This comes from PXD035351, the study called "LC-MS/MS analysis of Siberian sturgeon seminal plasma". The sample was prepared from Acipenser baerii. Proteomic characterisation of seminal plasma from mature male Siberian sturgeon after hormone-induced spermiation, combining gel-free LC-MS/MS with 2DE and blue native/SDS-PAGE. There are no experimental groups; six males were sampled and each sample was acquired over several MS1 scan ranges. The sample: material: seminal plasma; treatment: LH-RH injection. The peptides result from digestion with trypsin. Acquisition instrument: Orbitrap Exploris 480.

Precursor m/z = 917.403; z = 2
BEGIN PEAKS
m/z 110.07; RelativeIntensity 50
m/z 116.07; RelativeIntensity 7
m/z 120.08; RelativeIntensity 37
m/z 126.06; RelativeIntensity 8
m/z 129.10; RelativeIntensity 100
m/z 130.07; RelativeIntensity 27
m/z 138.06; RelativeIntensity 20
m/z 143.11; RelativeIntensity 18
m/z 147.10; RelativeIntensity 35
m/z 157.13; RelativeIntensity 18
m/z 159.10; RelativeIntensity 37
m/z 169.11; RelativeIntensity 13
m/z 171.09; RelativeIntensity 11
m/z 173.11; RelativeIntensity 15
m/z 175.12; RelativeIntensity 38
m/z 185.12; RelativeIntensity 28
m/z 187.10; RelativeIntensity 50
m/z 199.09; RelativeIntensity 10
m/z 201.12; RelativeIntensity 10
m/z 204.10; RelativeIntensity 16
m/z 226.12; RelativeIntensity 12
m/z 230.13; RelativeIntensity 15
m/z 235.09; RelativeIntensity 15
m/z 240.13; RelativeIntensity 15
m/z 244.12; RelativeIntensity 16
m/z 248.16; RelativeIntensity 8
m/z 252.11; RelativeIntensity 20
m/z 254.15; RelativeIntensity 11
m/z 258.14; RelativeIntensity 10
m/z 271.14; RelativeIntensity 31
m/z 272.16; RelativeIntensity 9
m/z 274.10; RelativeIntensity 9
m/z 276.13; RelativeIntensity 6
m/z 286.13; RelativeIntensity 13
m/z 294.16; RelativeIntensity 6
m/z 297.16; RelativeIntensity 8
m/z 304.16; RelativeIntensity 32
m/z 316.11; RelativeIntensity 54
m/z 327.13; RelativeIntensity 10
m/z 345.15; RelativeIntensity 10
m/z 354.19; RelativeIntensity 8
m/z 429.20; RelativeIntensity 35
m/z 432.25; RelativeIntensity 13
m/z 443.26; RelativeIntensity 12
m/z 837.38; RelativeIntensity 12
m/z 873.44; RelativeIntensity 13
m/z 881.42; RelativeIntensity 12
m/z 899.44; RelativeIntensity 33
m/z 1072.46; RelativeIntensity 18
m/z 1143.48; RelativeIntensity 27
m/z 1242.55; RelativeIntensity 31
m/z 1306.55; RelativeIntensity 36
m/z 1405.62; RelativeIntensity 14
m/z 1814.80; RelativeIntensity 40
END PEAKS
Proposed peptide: DAELVYASC(+45.99)EM(+15.99)KPSTK 90%
PTMs: methylthio (MMTS) blocking on C9 and oxidation on M11
Elemental formula: C76H124N18O28S3
Monoisotopic mass: 1832.7995 Da
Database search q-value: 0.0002
Source protein: Superoxide dismutase [Cu-Zn] (EOD39_1855, A0A444U721)
Peak labels:
248.16: y2
316.11: b3
429.20: b4
432.25: y4
1072.46: y9
1143.48: y10
1242.55: y11-CH4SO
1306.55: y11
1405.62: y12